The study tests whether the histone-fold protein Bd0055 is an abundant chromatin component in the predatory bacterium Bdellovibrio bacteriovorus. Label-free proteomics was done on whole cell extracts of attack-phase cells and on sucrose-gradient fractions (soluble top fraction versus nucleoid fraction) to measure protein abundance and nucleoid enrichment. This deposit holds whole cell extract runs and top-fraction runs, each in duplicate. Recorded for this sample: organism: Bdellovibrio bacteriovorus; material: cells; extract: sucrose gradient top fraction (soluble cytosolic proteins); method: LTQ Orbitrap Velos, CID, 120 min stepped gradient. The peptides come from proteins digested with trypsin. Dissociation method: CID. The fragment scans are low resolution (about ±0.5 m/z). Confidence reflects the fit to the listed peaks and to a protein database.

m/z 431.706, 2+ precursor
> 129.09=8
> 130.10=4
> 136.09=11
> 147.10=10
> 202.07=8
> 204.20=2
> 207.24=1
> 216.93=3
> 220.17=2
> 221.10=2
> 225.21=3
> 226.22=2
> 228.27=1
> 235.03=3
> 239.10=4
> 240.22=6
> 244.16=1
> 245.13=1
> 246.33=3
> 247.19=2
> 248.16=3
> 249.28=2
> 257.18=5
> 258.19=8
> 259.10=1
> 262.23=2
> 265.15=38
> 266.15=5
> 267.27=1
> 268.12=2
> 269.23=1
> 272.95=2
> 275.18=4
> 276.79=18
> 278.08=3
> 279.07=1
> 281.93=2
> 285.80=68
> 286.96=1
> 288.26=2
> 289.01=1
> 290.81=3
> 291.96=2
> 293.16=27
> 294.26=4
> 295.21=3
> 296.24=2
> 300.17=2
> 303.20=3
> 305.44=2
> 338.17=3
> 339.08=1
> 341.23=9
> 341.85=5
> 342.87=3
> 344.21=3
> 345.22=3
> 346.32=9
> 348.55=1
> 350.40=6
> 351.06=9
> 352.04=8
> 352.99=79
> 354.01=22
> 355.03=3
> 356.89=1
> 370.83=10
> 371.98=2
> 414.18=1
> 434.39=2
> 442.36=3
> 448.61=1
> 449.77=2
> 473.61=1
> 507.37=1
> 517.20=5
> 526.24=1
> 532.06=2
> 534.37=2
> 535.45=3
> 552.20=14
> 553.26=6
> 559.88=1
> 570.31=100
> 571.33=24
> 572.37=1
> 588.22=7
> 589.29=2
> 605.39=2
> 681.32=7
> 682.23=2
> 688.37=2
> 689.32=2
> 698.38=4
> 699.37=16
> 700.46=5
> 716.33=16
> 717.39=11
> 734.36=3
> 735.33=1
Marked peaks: 129.09 is y1-H2O, 147.10 is y1, 257.18 is y2-H2O, 258.19 is y2-NH3, 265.15 is a2, 276.79 is y5-H2O 2+, 285.80 is y5 2+, 293.16 is b2, 341.23 is y6-H2O 2+, 346.32 is y3, 517.20 is b4, 570.31 is y5, 571.33 is y5 isotope, 588.22 is b5, 589.29 is b5 isotope, 681.32 is y6-H2O, 682.23 is y6-H2O isotope, 698.38 is b6-H2O, 699.37 is y6, 700.46 is y6 isotope, 716.33 is b6
First choice: YEHSAQK - firm, 99%
Chemical formula: C37H55N11O13
Calculated monoisotopic mass: 861.3981 Da
Share of listed intensity explained: 53%